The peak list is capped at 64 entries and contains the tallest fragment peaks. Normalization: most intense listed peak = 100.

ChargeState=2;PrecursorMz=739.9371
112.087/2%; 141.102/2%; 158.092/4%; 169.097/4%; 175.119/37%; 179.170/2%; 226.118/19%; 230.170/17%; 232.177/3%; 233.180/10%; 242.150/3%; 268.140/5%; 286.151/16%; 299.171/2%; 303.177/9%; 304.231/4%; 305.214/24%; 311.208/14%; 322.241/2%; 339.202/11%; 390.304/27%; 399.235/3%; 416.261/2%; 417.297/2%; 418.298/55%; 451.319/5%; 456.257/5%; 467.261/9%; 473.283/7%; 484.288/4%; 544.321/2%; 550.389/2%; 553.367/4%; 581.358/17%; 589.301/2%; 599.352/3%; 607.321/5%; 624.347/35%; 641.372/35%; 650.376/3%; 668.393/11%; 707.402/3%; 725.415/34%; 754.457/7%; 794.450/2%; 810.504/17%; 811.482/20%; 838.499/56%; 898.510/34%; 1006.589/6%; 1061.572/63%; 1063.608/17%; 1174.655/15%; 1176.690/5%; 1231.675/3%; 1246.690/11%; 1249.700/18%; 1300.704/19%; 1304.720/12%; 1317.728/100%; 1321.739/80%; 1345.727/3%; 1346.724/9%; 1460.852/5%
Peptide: (+304.21)-LYSGLPAGIQR
P(correct): 99%
Calculated mass: 1477.8578 Da; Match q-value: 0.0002; Organism: Mus musculus; Measured neutral mass: 1477.860 Da
Fragment annotation:
112.087/2% "immonium R-NH3"; 141.102/2% "internal-PA-CO"; 158.092/4% "y1-NH3"; 169.097/4% "internal-PA"; 175.119/37% "y1"; 179.170/2% "n/a"; 226.118/19% "internal-PAG"; 230.170/17% "n/a"; 232.177/3% "n/a"; 233.180/10% "n/a"; 242.150/3% "internal-IQ"; 268.140/5% "n/a"; 286.151/16% "y2-NH3"; 299.171/2% "internal-GIQ"; 303.177/9% "y2"; 304.231/4% "n/a"; 305.214/24% "tag ion"; 311.208/14% "n/a"; 322.241/2% "n/a"; 339.202/11% "internal-GLPA"; 390.304/27% "a1"; 399.235/3% "y3-NH3"; 416.261/2% "y3"; 417.297/2% "n/a"; 418.298/55% "b1"; 451.319/5% "n/a"; 456.257/5% "y4-NH3"; 467.261/9% "internal-PAGIQ"; 473.283/7% "y4"; 484.288/4% "n/a"; 544.321/2% "y5"; 550.389/2% "n/a"; 553.367/4% "a2"; 581.358/17% "b2"; 589.301/2% "n/a"; 599.352/3% "n/a"; 607.321/5% "n/a"; 624.347/35% "y6-NH3"; 641.372/35% "y6"; 650.376/3% "n/a"; 668.393/11% "b3"; 707.402/3% "b4-H2O"; 725.415/34% "b4"; 754.457/7% "y7"; 794.450/2% "y8-NH3"; 810.504/17% "a5"; 811.482/20% "y8"; 838.499/56% "b5"; 898.510/34% "y9"; 1006.589/6% "b7"; 1061.572/63% "y10"; 1063.608/17% "b8"; 1174.655/15% "n/a"; 1176.690/5% "b9"; 1231.675/3% "n/a"; 1246.690/11% "n/a"; 1249.700/18% "n/a"; 1300.704/19% "n/a"; 1304.720/12% "n/a"; 1317.728/100% "n/a"; 1321.739/80% "n/a"; 1345.727/3% "n/a"; 1346.724/9% "n/a"; 1460.852/5% "n/a"

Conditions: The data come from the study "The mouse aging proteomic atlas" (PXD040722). Taxon: Mus musculus. Sample conditions: strain: C57BL/6J; genotype: wild type; mixed in run: ages 6, 15, 24 and 30 months. Digestion protease: trypsin. MS instrument: Orbitrap Fusion Lumos.